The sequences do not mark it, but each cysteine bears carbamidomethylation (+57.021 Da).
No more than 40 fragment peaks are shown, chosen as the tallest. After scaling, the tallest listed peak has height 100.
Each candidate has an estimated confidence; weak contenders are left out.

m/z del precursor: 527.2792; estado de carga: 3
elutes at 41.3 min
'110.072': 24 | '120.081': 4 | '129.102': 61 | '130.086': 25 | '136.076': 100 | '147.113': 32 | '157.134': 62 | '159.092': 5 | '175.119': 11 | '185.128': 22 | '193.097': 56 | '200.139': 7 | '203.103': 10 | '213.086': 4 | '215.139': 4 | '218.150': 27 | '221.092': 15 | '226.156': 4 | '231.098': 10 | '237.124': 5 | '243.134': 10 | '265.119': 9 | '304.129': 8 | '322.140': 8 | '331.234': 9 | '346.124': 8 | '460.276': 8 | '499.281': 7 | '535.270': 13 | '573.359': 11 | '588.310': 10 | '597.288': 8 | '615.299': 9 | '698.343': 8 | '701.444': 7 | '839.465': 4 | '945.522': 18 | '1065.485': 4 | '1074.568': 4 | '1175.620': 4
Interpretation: LAGYTEDEKLEIAK
Estimated confidence: 0.99
Other candidates: -
Molecular formula: C70H114N16O25 | Calculated monoisotopic mass: 1578.8141 Da | Cleavages seen: 9 of 13 | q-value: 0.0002 | Observed mass: 1578.816 Da | Residues the ladder does not order: L1-A2, G3-Y4, D7-K9
Annotation:
136.08 → imm. Y
157.13 → a2
129.10 → y1-H2O
193.10 → internal GY-CO
147.11 → y1
218.15 → y2
130.09 → y1-NH3
185.13 → b2
945.52 → y8
221.09 → internal GY
573.36 → y5
588.31 → y10^2+
231.10 → internal TE
243.13 → internal LE
203.10 → internal TE-CO
331.23 → y3
265.12 → internal YT
460.28 → y4
304.13 → internal GYT-H2O
322.14 → internal GYT
346.12 → internal TED
200.14 → y2-H2O
237.12 → internal YT-CO
1175.62 → y10
1074.57 → y9
215.14 → internal LE-CO
213.09 → internal TE-H2O

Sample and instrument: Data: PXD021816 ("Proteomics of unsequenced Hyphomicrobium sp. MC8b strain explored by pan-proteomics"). Sample from Hyphomicrobium sp. MC8b. Experimental condition: strain: MC8b; material: cells; medium: mineral minimal medium; time: exponential phase; genome: PRJEB40967. The digest was prepared with trypsin. The mass spectrometer used for acquisition was Q Exactive HF.